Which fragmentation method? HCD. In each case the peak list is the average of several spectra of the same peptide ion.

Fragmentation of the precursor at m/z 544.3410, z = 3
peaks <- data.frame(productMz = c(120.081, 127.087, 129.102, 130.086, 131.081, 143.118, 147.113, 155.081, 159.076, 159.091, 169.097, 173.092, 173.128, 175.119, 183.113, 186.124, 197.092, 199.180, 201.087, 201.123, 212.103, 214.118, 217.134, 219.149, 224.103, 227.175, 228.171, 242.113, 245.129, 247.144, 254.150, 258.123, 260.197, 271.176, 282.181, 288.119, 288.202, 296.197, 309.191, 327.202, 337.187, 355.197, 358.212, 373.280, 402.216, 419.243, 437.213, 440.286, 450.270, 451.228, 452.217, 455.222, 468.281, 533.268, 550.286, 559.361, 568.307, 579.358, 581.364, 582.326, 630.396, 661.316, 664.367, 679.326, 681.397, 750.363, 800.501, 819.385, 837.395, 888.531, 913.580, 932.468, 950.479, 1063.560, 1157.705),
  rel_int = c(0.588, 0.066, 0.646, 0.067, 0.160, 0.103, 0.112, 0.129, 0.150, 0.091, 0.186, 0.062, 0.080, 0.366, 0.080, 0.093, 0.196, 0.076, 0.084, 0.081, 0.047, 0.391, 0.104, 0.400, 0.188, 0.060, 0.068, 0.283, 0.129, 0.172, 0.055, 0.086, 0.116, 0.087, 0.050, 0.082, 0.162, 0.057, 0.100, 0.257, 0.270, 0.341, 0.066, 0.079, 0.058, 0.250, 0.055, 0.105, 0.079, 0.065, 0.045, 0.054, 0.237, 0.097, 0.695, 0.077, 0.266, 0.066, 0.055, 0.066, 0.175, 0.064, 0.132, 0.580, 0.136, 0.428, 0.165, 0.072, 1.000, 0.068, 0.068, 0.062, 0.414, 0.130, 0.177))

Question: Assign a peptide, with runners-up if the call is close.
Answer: VFVKPFLGIAWLLK, 99%

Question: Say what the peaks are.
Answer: 147.11 -> y(1); 260.20 -> y(2); 373.28 -> y(3); 559.36 -> y(4); 630.40 -> y(5); 800.50 -> y(7); 913.58 -> y(8); 1157.71 -> y(10); 579.36 -> y(10)++; 247.14 -> b(2); 888.53 -> b(8); 129.10 -> y(1)-H2O; 130.09 -> y(1)-NH3; 219.15 -> a(2); 120.08 -> immonium F; 159.09 -> immonium W

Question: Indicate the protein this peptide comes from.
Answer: NADH-quinone oxidoreductase subunit L (nuoL, P33607), residues 548 to 561.